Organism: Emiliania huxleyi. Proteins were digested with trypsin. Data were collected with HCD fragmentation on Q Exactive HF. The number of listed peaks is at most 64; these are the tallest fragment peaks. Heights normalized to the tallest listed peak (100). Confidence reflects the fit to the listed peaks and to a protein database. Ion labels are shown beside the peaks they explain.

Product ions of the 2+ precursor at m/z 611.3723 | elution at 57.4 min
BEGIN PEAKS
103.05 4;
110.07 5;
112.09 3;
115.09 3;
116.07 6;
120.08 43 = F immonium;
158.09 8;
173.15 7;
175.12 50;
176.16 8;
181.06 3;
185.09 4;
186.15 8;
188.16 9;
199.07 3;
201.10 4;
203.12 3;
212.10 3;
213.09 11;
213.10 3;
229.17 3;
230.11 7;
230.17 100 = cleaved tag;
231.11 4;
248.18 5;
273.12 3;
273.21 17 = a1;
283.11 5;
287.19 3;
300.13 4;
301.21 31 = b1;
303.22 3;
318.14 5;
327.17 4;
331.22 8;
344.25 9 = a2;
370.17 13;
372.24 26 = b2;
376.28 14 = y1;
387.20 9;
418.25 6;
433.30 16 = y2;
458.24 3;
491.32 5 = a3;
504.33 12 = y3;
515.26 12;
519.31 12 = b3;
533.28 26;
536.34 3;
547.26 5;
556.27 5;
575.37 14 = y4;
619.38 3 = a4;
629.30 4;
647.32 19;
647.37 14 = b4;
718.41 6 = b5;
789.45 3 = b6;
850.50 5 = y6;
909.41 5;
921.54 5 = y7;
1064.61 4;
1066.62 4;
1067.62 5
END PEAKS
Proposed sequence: (+229.16)-AAFQAAGK(+229.16)
P(correct): 99%
PTMs: a TMT 6/10/11-plex tag on the N-terminus and a TMT 6/10/11-plex tag on K8; Matched intensity: 51%; Backbone bonds with an ion: 7 of 7; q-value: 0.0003; Species: Emiliania huxleyi; Measured neutral mass: 1220.730 Da